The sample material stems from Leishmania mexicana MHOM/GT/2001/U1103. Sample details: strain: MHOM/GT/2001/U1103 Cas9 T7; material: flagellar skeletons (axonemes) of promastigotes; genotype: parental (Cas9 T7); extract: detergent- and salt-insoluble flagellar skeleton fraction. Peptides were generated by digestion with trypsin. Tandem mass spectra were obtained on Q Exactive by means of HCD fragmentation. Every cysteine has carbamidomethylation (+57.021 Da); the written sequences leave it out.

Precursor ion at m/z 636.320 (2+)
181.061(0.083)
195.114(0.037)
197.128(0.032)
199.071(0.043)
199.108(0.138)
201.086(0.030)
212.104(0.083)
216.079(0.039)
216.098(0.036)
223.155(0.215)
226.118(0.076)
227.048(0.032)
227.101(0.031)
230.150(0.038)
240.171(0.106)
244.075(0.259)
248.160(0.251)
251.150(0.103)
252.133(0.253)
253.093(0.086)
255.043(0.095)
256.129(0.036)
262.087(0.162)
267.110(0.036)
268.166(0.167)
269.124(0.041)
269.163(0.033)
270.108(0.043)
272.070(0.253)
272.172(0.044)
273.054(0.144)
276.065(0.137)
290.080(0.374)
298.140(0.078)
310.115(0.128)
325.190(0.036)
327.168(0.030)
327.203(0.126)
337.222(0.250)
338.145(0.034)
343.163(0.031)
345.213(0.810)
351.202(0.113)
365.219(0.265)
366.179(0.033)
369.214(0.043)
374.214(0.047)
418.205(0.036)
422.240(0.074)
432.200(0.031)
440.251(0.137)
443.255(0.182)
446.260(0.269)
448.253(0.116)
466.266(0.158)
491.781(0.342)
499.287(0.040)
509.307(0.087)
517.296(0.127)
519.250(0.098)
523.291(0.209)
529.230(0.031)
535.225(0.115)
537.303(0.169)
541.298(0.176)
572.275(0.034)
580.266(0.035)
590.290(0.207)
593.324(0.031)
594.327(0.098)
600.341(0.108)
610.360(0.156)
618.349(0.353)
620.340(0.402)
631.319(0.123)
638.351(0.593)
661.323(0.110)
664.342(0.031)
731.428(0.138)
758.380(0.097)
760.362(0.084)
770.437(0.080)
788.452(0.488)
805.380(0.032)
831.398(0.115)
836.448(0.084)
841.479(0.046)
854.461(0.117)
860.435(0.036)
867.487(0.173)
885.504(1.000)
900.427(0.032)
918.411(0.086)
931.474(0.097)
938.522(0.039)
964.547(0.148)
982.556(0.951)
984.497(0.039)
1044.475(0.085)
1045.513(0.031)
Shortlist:
1) ECPPGITATPTK (confident, 99%)
Elemental formula: C54H90N14O19S; Residues whose order the peaks leave open: E1-C2, T11-K12
Assigned peaks:
195.114  int(PP)
199.108  int(TP)
230.150  y2-18
248.160  y2
252.133  int(PPG)
262.087  a2
268.166  int(PGI)
272.070  b2-18
290.080  b2
327.203  y3-18
345.213  y3
365.219  int(PPGI)
369.214  int(PGIT)
440.251  int(PGITA)
443.255  y9^2+
446.260  y4
466.266  int(PPGIT)
491.781  y10^2+
499.287  y5-18
517.296  y5
537.303  int(PPGITA)
541.298  int(PGITAT)
618.349  y6
731.428  y7
770.437  y8-18
788.452  y8
867.487  y9-18
885.504  y9
964.547  y10-18
982.556  y10